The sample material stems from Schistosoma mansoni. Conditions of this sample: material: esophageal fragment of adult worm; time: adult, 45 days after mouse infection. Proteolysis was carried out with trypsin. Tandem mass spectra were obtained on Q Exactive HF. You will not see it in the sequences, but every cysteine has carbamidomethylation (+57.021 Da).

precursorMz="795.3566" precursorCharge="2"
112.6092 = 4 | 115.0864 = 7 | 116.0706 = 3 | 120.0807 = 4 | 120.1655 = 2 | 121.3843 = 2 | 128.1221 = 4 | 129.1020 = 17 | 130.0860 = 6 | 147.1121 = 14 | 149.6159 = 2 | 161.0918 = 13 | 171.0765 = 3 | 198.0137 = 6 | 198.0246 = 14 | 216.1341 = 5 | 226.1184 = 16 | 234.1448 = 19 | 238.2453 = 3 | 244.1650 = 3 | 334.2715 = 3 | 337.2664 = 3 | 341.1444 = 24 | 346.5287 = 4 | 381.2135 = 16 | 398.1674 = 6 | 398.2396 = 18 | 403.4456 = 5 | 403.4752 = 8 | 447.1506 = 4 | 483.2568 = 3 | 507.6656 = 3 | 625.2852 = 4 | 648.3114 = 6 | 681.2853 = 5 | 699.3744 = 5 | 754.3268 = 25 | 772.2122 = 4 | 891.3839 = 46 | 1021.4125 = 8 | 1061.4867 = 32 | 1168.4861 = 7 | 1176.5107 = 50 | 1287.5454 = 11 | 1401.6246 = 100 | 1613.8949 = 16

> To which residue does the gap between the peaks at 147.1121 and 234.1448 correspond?
Between the peaks lies a gap of 87.0327, matching serine (S), for which the residue mass is 87.0320.

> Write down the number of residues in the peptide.
The peptide has 14 residues.

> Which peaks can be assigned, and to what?
147.1121	y1 +K
234.1448	y2 +S
381.2135	y3 +F
625.2852	y5 +ED
754.3268	y6 +E
891.3839	y7 +H
1061.4867	y9 +GL
1176.5107	y10 +D
1401.6246	y12 +PQ
129.1020	y1-H2O
130.0860	y1-NH3
216.1341	y2-H2O
1287.5454	y11-NH3
171.0765	b2-H2O
161.0918	a2
226.1184	internal PQ
341.1444	internal PQD
398.1674	internal PQDG
648.3114	internal PQDGLH
120.0807	immonium F

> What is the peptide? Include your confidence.
TSPQDGLHEEDFSK
Estimated probability: 99%
Close rivals: none

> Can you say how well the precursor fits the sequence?
Calculation gives m/z 795.3575, hence an error of -1.2 ppm.

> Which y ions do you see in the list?
y1, y2, y3, y5, y6, y7, y9, y10 and y12.

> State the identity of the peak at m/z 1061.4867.
The signal at m/z 1061.4867 is annotated y9: the last 9 residues (GLHEEDFSK), charge 1+.